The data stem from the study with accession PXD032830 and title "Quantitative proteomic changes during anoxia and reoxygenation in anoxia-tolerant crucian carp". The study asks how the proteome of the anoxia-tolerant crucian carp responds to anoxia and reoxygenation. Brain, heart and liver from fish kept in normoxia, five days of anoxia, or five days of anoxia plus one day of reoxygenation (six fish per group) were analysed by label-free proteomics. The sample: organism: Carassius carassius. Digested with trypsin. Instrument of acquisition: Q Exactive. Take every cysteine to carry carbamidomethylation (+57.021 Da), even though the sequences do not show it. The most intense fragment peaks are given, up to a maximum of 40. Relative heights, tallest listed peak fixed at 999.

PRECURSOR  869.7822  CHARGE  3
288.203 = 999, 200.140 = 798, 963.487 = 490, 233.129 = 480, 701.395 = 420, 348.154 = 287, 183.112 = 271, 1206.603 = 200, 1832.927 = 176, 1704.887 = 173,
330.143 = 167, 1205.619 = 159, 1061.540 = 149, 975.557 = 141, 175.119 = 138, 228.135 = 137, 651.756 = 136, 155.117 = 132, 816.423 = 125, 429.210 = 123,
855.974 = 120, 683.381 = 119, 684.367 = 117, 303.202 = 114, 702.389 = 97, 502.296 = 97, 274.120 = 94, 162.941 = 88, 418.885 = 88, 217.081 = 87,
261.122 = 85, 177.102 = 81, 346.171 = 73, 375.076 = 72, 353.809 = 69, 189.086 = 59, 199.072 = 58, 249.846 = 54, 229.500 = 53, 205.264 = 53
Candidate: NLPYSVTQEELKEIFDQAVDIR, probability 90%
Molecular formula: C116H183N29O39; Share of listed intensity explained: 67%
Identified fragments: 175.12 -> y1 | 200.14 -> a2 | 228.14 -> b2 | 233.13 -> int. PY-CO | 261.12 -> int. PY | 288.20 -> y2 | 330.14 -> int. PYS-H2O | 348.15 -> int. PYS | 502.30 -> y4 | 683.38 -> y6-H2O | 684.37 -> y6-NH3 | 701.40 -> y6 | 816.42 -> y7 | 963.49 -> y8 | 1205.62 -> y10 | 1704.89 -> y14 | 1832.93 -> y15